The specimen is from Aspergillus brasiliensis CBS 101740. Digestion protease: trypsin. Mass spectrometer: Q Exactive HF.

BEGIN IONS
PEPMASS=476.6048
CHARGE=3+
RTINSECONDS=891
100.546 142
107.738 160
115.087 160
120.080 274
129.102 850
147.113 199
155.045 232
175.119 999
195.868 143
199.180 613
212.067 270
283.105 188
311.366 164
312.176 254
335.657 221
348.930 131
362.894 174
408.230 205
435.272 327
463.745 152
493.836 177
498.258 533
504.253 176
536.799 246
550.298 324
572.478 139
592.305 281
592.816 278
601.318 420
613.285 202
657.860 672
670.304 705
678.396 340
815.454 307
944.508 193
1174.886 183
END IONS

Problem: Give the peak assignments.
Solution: 175.119 is y1, 657.860 is y10(2+), 199.180 is a2, 601.318 is y9(2+), 678.396 is y5, 435.272 is y3, 550.298 is y4, 815.454 is y6, 120.080 is imm. F, 536.799 is y8(2+), 408.230 is y6(2+), 463.745 is y7-H2O(2+)

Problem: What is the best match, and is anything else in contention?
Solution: {"LLEKEHKDFIR": "99%"}

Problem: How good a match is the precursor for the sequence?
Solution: Using the theoretical m/z of 476.6050, one obtains an error of -0.5 ppm.

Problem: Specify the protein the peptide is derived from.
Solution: Peptidase M3A/M3B catalytic domain-containing protein (ASPBRDRAFT_54188, A0A1L9UL03), residues 130 to 140.

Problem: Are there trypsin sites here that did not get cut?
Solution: Missed cleavages: 2; C-terminal to K4 and K7.

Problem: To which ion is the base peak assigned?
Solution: The identity of the m/z 175.119 peak is y1: the last residue (R), charge 1+.